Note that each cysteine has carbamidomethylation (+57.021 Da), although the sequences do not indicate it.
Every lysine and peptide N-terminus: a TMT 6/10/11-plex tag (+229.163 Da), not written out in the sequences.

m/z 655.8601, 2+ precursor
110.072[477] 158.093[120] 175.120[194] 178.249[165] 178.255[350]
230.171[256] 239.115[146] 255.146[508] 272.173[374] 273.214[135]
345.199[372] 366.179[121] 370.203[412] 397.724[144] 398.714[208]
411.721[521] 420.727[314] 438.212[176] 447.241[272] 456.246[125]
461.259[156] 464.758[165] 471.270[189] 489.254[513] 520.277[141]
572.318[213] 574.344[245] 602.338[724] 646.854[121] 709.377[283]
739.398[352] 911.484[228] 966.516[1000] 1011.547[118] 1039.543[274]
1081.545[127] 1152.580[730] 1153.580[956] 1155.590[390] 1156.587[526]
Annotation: 175.12 = y1; 272.17 = y2; 471.27 = y4; 572.32 = y5; 709.38 = y6; 966.52 = y9; 345.20 = b1; 489.25 = b3; 602.34 = b4; 739.40 = b5; 370.20 = b5^2; 420.73 = b6^2; 911.48 = b7; 456.25 = b7^2; 1039.54 = b8; 520.28 = b8^2; 158.09 = y1-17; 255.15 = y2-17; 411.72 = b6-18^2; 447.24 = b7-18^2; 461.26 = a3; 574.34 = a4; 1011.55 = a8; 646.85 = precursor-18^2; 239.12 = HT internal; 438.21 = HTAQ internal; 110.07 = imm. H; 230.17 = intact tag
Peptide call: DGSIHTAQPR, probability 0.99
Error: +8.8 ppm
Backbone bonds with an ion: 8 of 9
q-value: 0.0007
Observed mass: 1309.706 Da

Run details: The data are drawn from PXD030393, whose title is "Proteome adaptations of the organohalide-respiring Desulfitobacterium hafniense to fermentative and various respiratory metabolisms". Origin (species): Desulfitobacterium hafniense DCB-2. The peptides come from proteins digested with trypsin. Precursors were fragmented using HCD; instrument: Orbitrap Fusion Lumos.